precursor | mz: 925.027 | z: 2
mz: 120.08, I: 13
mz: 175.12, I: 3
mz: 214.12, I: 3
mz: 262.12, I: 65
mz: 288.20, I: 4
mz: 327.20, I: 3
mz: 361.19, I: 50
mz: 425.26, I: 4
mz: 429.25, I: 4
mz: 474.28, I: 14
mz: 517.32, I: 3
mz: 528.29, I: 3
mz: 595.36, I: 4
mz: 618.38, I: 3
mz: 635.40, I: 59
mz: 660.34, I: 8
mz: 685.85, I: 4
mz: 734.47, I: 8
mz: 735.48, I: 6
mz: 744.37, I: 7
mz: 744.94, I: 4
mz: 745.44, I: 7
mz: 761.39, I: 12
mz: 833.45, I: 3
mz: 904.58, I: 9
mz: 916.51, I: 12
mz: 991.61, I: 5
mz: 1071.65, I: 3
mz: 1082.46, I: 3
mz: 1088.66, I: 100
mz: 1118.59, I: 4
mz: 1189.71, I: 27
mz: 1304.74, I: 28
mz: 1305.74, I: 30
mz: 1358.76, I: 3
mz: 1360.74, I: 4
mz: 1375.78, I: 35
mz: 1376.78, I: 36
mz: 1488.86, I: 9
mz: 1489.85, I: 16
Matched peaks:
120.08 → imm(F)
175.12 → y1
214.12 → internal NV
262.12 → b2
288.20 → y2
327.20 → internal NVL
361.19 → b3
425.26 → y3
474.28 → b4
528.29 → b5-NH3
595.36 → y11++
618.38 → y5-NH3
635.40 → y5
660.34 → b6
734.47 → y6
744.94 → y14++
761.39 → b7
904.58 → y8
916.51 → precursor-NH3++
991.61 → y9
1071.65 → y10-NH3
1088.66 → y10
1189.71 → y11
1304.74 → y12
1305.74 → y12 M+1
1358.76 → y13-NH3
1375.78 → y13
1376.78 → y13 M+1
1488.86 → y14
Proposed peptide: FNVLADTPSGLVPLHLR
Reliability: very strong, 99%
Chemical formula: C85H137N23O23
Calculated monoisotopic mass: 1848.0258 Da
Cleavages seen: 13 of 16
Taxon: Homo sapiens
Stretches of unproven order: F1-N2, G10-L11, P13-L14

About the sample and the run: Material from Homo sapiens was analysed. The experiment used HCD for fragmentation.